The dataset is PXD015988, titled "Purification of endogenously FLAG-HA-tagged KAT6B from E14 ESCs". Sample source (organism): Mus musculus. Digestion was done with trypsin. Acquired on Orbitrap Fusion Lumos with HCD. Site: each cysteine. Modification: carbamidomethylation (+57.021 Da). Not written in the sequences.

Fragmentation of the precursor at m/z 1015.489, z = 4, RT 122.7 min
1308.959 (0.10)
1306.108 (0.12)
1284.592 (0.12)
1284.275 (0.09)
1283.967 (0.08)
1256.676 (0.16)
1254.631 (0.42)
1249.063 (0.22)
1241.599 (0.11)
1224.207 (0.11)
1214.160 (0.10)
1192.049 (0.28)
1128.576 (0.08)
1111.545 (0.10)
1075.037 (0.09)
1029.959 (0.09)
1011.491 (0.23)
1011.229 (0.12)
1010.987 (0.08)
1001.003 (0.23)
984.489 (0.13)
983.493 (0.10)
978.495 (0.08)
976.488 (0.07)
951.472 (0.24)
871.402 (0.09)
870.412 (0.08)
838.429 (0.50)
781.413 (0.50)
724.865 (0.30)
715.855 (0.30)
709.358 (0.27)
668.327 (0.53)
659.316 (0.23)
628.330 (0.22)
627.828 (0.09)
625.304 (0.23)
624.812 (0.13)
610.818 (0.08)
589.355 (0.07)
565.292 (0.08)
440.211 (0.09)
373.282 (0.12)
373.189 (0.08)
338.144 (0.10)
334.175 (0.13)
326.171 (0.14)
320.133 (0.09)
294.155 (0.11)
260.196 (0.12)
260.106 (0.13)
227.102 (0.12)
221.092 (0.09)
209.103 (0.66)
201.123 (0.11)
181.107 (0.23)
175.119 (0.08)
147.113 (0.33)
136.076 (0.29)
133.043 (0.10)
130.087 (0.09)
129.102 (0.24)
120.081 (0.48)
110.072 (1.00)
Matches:
* HAEGQLSFIQHSLINPEVFCFADYPCHTVATDILK isolated at M+1 [leaning, 75%]
Measured neutral mass: 4057.927 Da (M+1 peak)
Peaks accounted for:
m/z 110.072: imm(H)
m/z 120.081: imm(F)
m/z 129.102: y1-18
m/z 130.087: y1-17
m/z 133.043: imm(C(cam))
m/z 136.076: imm(Y)
m/z 147.113: y1
m/z 181.107: a2
m/z 201.123: int(LS)
m/z 209.103: b2
m/z 227.102: int(PE)
m/z 260.196: y2
m/z 320.133: b3-18
m/z 326.171: int(PEV)
m/z 338.144: b3
m/z 373.282: y3
m/z 440.211: int(NPEV)
m/z 589.355: y5
m/z 624.812: b11^2+
m/z 627.828: y11^2+
m/z 628.330: y11^2+ 13C
m/z 659.316: b12-18^2+
m/z 668.327: b12^2+
m/z 709.358: y12^2+
m/z 715.855: b13-18^2+
m/z 724.865: b13^2+
m/z 781.413: b14^2+
m/z 838.429: b15^2+
m/z 870.412: b8
m/z 951.472: b17^2+
m/z 983.493: b9
m/z 984.489: b9 13C
m/z 1001.003: b18^2+
m/z 1010.987: precursor-17^4+
m/z 1111.545: b10
m/z 1192.049: y20^2+
m/z 1249.063: y21^2+
m/z 1254.631: y11
m/z 1283.967: y33^3+